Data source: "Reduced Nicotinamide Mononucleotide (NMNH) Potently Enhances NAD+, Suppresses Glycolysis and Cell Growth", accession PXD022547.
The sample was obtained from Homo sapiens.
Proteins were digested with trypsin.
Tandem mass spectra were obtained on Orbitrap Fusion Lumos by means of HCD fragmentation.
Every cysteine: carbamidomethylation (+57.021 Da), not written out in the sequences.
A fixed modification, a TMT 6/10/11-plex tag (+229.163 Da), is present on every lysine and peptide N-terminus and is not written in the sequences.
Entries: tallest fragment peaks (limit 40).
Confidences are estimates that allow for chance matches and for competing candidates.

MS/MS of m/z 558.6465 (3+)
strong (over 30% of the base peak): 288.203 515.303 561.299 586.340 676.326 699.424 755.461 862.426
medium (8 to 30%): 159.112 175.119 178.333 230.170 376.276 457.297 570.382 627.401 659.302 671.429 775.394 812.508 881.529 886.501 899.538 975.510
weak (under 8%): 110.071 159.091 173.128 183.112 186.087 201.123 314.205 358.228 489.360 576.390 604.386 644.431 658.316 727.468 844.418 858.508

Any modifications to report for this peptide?
Yes. Modification entry: deamidation on N9.

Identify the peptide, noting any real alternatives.
#1 LGDAILSVN[Deamidated]GTDLR [0.99]

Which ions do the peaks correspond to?
y1 = 175.119 | y2 = 288.203 | y5 = 561.299 | y6 = 676.326 | y7 = 775.394 | y8 = 862.426 | y9 = 975.510 | b3 = 515.303 | b4 = 586.340 | b5 = 699.424 | b6 = 812.508 | b7 = 899.538 | y6-H2O = 658.316 | y6-NH3 = 659.302 | y8-H2O = 844.418 | b7-H2O = 881.529 | a5 = 671.429 | int. LS-CO = 173.128 | int. LS-H2O = 183.112 | int. LS = 201.123 | int. ILS = 314.205 | intact tag = 230.170

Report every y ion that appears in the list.
y1, y2, y5, y6, y7, y8 and y9.